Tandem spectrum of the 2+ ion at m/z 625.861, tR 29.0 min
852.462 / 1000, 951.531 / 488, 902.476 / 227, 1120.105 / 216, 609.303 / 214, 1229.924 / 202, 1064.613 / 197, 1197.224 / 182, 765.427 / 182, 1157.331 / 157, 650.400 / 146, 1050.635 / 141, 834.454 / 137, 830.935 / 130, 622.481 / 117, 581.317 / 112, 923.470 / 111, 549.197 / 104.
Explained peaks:
y6 650.400
y7 765.427
y8-H2O 834.454
y8 852.462
y9 951.531
y10 1064.613
Assignment: SVLVSN(+0.98)GVLHPK (high)
PTMs: deamidation on N6 | Molecular formula: C56H95N15O17 | Intensity explained: 53% | Precursor neutral mass: 1249.707 Da | Order not fixed by the main ion series: S1-V2, G7-K12

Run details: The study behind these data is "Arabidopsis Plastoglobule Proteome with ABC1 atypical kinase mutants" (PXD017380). Organism of origin: Arabidopsis thaliana. Experimental condition: strain: Col-0; time: 2.5 weeks growth; medium: soil, 16 hour photoperiod. The protein sample was treated with trypsin for digestion. Tandem mass spectra were obtained on Q Exactive.